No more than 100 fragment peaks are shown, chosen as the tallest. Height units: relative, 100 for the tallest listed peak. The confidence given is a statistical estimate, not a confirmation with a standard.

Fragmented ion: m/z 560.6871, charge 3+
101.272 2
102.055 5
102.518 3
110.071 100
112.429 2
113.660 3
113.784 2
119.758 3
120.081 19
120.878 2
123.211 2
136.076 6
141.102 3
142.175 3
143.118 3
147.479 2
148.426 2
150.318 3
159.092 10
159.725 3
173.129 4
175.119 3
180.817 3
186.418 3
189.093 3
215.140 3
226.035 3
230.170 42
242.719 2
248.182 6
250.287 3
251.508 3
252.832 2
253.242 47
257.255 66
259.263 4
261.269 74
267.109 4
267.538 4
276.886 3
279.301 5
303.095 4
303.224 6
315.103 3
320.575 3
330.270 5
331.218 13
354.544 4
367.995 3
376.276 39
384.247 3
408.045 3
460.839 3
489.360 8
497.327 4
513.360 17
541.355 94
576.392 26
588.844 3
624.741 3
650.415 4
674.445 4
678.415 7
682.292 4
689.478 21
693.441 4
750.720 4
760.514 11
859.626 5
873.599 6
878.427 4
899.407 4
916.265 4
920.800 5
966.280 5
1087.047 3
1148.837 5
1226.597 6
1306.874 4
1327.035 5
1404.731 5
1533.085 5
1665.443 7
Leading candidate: (+229.16)-TPLHELALSIK(+229.16) (high, 99%)
Elemental formula: C72[13C]8H136N16[15N]2O20; Calculated monoisotopic mass: 1679.0387 Da; Precursor mass error: +0.4 ppm; Backbone bonds with an ion: 9 of 10; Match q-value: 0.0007; Protein: RNA helicase (MGAL_10B012786, A0A8B6BKC1); Protein's organism: Mytilus galloprovincialis; Neutral mass: 1679.039 Da
Peak annotations:
imm(E)	102.055
imm(H)	110.071
cleaved tag	230.170
internal HE	267.109
a1	303.224
b1	331.218
y1	376.276
y2	489.360
a3	513.360
b3	541.355
y3	576.392
b4	678.415
y4	689.478
y5	760.514
y6	873.599

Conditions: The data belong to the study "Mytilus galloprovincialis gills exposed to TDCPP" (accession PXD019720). Material from Mytilus galloprovincialis was analysed. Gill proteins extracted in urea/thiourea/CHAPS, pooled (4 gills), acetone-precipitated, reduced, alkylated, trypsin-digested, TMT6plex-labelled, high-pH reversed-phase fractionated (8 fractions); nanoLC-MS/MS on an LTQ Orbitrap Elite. Experimental condition: run type: fraction series; material: gills; mixed conditions: control, solvent control (acetone) and TDCPP 10 µg/L at 7 and 28 days; extract: high pH reversed-phase peptide fraction; fraction: fraction 7. Digestion enzyme: trypsin. The instrument was LTQ Orbitrap Elite.